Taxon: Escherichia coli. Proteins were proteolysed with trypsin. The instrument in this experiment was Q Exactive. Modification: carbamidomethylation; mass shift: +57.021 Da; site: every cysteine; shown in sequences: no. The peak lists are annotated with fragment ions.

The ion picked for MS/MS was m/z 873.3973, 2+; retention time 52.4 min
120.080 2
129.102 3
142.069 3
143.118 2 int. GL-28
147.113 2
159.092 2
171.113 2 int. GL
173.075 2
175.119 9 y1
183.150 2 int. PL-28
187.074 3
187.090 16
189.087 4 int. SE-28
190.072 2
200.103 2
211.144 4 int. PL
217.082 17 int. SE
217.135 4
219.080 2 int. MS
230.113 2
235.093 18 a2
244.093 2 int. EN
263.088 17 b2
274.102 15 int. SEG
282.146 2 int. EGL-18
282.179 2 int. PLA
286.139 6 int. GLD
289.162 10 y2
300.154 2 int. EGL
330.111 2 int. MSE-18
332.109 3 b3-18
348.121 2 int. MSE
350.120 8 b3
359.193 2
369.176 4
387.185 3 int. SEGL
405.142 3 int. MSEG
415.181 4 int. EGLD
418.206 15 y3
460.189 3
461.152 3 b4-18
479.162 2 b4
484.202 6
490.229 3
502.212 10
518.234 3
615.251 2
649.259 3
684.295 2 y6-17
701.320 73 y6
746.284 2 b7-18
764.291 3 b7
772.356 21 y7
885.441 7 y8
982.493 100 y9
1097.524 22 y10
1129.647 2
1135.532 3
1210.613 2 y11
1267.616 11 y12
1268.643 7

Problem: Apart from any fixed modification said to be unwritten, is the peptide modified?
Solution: No modifications to list.

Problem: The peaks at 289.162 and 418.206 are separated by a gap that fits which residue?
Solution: The observed gap, 129.044, agrees with the residue mass of glutamate (E), 129.043.

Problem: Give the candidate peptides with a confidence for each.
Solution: MMSEGLDPLAPADENR (confident, 99%)

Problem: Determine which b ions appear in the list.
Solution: b2, b3, b4 and b7.

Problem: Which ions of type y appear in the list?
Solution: y1, y2, y3, y6, y7, y8, y9, y10, y11 and y12.